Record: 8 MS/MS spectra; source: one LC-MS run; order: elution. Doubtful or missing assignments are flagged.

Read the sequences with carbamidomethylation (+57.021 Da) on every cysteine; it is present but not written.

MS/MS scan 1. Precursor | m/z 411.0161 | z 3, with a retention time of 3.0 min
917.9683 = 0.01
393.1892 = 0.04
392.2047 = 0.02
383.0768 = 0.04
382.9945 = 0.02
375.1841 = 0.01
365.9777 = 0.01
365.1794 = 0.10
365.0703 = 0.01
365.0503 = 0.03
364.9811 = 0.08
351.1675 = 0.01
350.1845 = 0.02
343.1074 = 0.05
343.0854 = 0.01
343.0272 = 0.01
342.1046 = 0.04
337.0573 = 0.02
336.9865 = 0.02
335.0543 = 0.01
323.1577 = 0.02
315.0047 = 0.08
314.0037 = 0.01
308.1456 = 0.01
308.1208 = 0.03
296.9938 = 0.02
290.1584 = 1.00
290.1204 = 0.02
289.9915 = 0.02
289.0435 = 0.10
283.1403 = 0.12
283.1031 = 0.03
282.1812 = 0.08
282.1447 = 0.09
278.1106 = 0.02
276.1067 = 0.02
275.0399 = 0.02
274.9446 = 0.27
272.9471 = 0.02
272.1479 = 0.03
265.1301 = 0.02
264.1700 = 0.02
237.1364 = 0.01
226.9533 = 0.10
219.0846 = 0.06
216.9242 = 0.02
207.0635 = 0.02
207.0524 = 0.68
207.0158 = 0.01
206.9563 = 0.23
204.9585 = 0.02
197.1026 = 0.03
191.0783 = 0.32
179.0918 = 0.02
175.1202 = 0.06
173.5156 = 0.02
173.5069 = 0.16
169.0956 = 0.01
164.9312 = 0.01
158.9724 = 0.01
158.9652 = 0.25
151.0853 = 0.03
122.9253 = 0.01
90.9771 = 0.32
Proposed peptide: no reliable match
Observed mass: 1230.026 Da

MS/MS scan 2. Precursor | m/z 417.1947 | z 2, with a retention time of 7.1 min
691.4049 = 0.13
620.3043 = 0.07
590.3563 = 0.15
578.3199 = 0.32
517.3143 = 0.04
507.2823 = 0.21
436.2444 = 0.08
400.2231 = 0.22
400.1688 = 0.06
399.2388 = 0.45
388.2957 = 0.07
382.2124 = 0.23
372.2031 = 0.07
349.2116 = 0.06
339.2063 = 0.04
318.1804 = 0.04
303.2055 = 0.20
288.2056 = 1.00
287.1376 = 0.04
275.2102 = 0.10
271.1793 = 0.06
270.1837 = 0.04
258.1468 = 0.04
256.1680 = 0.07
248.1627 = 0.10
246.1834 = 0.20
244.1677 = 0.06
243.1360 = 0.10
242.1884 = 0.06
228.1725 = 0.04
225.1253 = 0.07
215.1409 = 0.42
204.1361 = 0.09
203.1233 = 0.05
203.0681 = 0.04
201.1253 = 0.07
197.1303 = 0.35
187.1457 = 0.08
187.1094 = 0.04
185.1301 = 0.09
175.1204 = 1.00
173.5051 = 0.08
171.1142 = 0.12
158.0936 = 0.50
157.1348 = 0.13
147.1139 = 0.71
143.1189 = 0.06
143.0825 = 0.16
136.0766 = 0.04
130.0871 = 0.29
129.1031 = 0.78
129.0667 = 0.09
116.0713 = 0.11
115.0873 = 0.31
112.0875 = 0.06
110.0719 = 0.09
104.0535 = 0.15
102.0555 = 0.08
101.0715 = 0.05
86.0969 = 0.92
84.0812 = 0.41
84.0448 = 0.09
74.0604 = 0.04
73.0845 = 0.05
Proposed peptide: not identified
Observed mass: 832.375 Da

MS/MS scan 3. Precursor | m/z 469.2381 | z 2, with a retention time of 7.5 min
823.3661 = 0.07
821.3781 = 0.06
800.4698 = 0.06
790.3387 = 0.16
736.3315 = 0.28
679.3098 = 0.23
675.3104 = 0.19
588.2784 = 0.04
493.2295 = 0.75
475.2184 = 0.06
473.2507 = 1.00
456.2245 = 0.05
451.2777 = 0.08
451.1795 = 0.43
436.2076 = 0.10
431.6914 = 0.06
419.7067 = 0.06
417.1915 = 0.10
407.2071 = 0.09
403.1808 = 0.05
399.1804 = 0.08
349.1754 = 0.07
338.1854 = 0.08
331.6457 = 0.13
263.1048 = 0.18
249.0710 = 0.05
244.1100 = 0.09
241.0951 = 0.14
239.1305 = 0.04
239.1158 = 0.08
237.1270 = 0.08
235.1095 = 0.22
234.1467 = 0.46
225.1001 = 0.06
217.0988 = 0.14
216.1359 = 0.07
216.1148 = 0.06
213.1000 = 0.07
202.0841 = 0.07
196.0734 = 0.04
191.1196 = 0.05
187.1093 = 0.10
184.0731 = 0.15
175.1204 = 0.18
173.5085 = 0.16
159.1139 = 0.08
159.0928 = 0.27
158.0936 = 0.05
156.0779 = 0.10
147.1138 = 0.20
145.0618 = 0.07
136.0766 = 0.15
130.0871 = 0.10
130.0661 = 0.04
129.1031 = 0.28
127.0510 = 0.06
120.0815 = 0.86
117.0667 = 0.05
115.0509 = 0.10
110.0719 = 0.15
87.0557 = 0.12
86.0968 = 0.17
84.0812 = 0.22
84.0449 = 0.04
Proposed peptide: TYDLPNSK
Probability correct: 25%
Next best: none of these (75%)
Observed mass: 936.462 Da
Annotated peaks:
147.1138	y1 +K
234.1467	y2 +S
493.2295	b4
129.1031	y1-H2O
130.0871	y1-NH3
216.1359	y2-H2O
475.2184	b4-H2O
237.1270	a2
84.0812	imm(K-NH3)
86.0968	imm(L/I)
87.0557	imm(N)
136.0766	imm(Y)

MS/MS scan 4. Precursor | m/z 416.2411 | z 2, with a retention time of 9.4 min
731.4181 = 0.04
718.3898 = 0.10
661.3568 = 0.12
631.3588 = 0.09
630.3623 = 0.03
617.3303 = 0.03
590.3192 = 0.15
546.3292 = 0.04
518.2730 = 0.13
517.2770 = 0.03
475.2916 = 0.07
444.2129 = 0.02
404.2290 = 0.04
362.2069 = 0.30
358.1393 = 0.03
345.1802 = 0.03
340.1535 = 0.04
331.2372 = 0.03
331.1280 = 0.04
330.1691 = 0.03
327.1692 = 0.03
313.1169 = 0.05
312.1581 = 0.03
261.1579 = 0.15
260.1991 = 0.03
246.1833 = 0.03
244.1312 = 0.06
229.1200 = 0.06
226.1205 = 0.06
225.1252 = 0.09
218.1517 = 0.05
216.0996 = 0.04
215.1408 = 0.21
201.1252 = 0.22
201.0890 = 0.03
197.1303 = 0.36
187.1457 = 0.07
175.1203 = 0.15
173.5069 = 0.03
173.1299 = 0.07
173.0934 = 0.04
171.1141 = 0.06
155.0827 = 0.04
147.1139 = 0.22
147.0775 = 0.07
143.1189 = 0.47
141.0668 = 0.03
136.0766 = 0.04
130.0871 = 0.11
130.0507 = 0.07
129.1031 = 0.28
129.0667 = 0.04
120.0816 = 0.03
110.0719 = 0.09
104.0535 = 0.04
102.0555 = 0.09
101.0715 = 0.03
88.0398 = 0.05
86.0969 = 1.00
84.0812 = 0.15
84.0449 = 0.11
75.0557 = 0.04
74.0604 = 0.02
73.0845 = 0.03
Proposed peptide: LSINSAAR
Probability correct: 85%
Next best: none of these (15%)
Mods: none
Formula: C34H62N12O12
Intensity explained: 28%
Cleavages seen: 5 of 7
Species: Saccharomyces cerevisiae
Observed mass: 830.468 Da
Annotated peaks:
175.1203	y1 +R
404.2290	y4 +SAA
518.2730	y5 +N
631.3588	y6 +I
718.3898	y7 +S
201.1252	b2 +LS
173.1299	a2
86.0969	imm(L/I)

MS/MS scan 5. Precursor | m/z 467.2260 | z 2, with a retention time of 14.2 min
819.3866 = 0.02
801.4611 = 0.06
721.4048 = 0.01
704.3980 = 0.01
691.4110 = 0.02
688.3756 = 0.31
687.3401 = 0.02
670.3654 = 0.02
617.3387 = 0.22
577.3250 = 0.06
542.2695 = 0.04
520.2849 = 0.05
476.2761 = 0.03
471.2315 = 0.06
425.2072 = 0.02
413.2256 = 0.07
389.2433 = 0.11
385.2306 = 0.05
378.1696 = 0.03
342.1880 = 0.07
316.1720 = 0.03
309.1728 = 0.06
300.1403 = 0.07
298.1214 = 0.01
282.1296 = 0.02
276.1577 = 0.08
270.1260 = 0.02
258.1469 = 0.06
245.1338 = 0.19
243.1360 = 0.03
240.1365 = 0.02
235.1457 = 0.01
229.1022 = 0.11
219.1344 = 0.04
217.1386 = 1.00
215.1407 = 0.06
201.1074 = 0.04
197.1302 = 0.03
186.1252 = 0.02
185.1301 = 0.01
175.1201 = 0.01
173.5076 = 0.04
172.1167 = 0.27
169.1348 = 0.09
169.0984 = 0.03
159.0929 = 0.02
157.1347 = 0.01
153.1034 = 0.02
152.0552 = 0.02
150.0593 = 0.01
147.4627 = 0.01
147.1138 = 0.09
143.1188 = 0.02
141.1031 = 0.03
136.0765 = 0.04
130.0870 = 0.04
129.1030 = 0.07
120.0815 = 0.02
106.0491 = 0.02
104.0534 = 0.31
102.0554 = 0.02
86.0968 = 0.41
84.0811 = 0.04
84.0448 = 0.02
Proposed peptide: unknown
Observed mass: 932.437 Da

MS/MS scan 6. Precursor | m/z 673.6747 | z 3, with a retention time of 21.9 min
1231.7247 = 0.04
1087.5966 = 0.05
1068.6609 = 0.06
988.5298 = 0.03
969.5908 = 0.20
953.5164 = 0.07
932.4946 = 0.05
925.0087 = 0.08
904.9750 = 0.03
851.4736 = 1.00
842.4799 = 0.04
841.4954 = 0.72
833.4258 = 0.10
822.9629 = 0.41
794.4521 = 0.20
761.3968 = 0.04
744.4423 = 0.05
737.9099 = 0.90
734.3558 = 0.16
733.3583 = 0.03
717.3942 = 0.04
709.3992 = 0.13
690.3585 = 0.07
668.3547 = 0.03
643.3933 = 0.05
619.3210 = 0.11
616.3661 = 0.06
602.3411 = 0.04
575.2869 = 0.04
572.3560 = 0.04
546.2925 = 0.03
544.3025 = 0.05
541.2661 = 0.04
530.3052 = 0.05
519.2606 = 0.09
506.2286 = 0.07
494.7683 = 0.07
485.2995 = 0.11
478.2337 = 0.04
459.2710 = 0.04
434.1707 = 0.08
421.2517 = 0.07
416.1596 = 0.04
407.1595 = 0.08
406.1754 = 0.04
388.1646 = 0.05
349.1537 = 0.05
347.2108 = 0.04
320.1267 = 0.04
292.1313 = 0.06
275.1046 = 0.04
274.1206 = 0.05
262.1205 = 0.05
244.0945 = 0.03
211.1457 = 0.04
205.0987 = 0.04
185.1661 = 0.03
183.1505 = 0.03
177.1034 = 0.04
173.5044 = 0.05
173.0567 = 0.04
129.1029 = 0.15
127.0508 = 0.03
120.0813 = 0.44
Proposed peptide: not identified
Observed mass: 2018.002 Da

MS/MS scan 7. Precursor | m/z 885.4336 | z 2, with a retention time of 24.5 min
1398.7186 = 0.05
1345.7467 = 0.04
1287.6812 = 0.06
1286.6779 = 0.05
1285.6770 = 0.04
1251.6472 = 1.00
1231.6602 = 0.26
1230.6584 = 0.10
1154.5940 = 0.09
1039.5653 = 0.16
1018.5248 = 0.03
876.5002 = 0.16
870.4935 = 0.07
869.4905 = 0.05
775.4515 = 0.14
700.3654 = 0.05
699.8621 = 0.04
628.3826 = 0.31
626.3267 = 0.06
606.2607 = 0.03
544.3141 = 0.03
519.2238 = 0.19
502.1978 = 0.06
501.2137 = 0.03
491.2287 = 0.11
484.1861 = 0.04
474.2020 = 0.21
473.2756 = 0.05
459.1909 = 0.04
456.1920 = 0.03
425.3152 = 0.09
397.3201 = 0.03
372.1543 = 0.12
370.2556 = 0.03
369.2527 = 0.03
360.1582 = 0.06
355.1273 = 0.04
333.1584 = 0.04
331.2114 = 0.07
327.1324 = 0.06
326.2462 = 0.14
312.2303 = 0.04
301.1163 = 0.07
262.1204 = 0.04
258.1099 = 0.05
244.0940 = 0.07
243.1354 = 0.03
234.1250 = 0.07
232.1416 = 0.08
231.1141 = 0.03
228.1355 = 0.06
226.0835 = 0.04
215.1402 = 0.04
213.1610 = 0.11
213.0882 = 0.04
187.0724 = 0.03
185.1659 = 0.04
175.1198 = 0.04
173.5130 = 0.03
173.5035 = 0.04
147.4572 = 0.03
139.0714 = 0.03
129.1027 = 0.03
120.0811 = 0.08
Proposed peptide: AGENFPDYTFPSIVGR
Probability correct: 90%
Next best: n/a
Mods: none
Formula: C81H116N20O25
Intensity explained: 69%
Cleavages seen: 11 of 15
Observed mass: 1768.853 Da
Annotated peaks:
175.1198	y1 +R
232.1416	y2 +G
331.2114	y3 +V
628.3826	y6 +PSI
775.4515	y7 +F
876.5002	y8 +T
1039.5653	y9 +Y
1154.5940	y10 +D
1251.6472	y11 +P
626.3267	y11^2
1398.7186	y12 +F
699.8621	y12^2
258.1099	b3 +AGE
372.1543	b4 +N
519.2238	b5 +F
355.1273	b4-NH3
501.2137	b5-H2O
502.1978	b5-NH3
491.2287	a5
185.1659	int. IV-CO
187.0724	int. GE
213.0882	int. PD
213.1610	int. IV
226.0835	int. EN-H2O
234.1250	int. NF-CO
244.0940	int. EN
262.1204	int. NF
301.1163	int. GEN
360.1582	int. FPD
474.2020	int. NFPD
120.0811	imm(F)
700.3654	y12^2 13C

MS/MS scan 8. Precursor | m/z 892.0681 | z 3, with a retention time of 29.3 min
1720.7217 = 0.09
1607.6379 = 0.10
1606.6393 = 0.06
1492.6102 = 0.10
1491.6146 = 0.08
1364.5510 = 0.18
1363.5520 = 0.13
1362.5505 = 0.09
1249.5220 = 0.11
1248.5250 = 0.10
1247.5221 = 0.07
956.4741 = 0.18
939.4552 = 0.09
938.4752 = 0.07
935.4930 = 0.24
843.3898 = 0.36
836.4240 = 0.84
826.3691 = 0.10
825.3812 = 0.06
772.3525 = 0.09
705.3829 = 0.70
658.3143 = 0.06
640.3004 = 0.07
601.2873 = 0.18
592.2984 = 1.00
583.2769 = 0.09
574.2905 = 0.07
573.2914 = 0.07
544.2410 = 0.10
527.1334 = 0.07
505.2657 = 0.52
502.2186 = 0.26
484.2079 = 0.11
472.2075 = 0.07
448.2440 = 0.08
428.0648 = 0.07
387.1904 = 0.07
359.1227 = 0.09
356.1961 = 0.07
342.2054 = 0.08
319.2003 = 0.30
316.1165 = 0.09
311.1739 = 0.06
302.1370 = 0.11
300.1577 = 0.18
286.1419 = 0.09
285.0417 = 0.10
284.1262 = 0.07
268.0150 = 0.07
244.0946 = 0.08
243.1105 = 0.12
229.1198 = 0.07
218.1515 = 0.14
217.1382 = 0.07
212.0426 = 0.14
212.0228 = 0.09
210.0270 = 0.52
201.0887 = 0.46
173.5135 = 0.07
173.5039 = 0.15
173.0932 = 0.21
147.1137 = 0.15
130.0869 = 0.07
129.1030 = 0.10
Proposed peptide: none found
Observed mass: 2673.182 Da

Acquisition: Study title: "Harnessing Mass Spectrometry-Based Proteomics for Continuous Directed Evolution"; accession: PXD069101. Sample from Saccharomyces cerevisiae. Recorded for this sample: method: nano C18 LC, Orbitrap Fusion DDA, label-free. Protease used: trypsin. Note that fragmentation was by HCD.